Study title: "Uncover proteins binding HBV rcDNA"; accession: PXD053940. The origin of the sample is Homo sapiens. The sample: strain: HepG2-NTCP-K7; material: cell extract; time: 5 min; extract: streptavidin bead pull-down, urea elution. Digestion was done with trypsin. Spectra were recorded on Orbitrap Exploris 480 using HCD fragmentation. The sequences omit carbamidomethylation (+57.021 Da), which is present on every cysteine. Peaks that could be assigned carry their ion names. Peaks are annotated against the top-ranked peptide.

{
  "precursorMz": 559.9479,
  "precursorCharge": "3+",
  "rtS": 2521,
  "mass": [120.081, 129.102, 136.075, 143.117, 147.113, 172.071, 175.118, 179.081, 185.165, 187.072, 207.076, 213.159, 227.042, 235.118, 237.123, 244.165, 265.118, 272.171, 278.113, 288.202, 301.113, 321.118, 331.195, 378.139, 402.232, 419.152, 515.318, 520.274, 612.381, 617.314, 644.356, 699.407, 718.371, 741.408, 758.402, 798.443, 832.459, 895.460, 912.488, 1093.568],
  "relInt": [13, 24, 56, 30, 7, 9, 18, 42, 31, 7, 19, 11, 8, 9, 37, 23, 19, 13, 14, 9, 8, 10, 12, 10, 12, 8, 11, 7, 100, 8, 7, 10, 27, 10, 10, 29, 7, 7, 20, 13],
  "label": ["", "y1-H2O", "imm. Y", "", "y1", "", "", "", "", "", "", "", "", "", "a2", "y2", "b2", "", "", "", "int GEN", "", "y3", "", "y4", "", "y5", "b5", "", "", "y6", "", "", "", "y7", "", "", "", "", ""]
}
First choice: TYVGVVDGENELASPK [confident]
Modified residues: none
Theoretical neutral mass: 1676.8257 Da
Precursor error: -2.3 ppm
Matched intensity: 32%
Cleavages seen: 9 of 15
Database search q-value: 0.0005
Precursor neutral mass: 1676.822 Da
Order not shown by the fragments: T1-Y2, V3-V5, V6-E9